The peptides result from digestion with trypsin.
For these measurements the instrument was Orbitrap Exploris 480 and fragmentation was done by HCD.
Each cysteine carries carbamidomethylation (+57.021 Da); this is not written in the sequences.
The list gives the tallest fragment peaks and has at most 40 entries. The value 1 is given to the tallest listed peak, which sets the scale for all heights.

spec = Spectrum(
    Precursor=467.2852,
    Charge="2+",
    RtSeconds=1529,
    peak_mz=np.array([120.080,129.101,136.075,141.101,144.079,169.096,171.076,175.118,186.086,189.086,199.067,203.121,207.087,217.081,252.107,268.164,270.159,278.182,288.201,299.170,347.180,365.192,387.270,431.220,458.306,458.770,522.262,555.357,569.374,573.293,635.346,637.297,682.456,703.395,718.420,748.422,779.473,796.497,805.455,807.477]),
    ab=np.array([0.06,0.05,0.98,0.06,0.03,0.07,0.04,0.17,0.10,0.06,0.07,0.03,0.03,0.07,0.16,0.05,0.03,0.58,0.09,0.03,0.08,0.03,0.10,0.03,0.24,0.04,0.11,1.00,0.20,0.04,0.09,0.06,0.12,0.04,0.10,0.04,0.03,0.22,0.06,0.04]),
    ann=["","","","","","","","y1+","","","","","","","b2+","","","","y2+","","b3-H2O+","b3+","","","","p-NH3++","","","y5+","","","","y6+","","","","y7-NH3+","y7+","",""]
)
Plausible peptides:
- HNLPLALR (confident)
Modified residues: none; Molecular formula: C42H72N14O10; Theoretical neutral mass: 932.5556 Da; Mass error: +0.3 ppm; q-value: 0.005; Precursor neutral mass: 932.556 Da; Stretches of unproven order: P4-A6